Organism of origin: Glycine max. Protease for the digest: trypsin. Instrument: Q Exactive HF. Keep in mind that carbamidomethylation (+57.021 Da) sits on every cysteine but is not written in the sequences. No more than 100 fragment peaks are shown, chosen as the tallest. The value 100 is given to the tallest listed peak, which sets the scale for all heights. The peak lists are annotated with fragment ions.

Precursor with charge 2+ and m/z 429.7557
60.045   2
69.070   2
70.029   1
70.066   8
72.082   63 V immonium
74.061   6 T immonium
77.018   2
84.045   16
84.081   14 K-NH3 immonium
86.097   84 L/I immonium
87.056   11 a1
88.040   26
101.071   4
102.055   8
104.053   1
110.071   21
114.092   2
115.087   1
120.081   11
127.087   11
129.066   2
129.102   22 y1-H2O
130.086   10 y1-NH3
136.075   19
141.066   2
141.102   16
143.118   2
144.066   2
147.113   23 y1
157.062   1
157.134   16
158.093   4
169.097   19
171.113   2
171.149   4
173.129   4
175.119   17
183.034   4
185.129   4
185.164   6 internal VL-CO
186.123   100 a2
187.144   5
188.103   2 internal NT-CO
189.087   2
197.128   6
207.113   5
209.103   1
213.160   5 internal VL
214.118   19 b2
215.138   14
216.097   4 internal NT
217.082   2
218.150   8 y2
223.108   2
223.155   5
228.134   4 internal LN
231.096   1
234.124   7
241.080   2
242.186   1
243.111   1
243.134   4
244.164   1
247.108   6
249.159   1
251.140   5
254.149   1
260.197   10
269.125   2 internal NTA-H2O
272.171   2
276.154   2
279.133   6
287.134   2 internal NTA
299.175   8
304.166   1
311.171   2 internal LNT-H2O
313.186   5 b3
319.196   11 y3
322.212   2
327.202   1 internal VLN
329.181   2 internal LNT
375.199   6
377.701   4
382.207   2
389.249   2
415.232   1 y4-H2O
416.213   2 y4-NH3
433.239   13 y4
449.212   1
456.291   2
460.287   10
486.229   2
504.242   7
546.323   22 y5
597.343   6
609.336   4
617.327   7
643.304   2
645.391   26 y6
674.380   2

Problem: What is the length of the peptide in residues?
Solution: Peptide length = 8 residues.

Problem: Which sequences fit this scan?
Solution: NVVLNTAK, 99%

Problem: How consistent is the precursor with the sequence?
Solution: The calculated m/z is 429.7558, so the error is -0.3 ppm.

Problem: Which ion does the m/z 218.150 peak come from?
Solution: m/z 218.150 = y2; the last 2 residues (AK), charge 1+.